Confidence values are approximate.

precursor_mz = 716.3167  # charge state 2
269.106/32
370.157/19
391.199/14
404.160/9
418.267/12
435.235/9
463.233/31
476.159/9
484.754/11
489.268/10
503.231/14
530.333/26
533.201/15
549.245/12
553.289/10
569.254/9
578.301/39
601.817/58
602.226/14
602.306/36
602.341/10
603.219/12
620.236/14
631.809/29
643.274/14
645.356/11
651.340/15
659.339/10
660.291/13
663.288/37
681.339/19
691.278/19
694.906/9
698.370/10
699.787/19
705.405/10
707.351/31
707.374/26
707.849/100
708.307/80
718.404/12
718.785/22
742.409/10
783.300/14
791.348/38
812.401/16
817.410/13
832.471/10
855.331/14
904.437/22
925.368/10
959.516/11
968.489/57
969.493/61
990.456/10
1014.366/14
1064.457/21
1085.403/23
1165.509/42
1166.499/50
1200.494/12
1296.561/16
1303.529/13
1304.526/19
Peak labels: y4 = 418.267; y5 = 578.301; y7 = 812.401; y11 = 1303.529; b3 = 404.160; b4 = 533.201; b5 = 620.236; b6 = 783.300; b8 = 1014.366; b9 = 1085.403; b11++ = 643.274; b5-H2O = 602.226; y11 isotope = 1304.526
Rank 1: KDC[+57.0215]ESYAC[+57.0215]AISK
Est. probability: 0.90
Not ruled out: none
Cleavages seen: 9 of 11; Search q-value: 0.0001; Precursor neutral mass: 1430.619 Da

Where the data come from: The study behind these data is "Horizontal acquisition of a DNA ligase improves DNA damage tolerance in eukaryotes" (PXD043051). This one is from Adineta vaga. Sample conditions: material: whole animal soluble protein extract. Proteins were digested with trypsin. The experiment used timsTOF Pro as its mass spectrometer.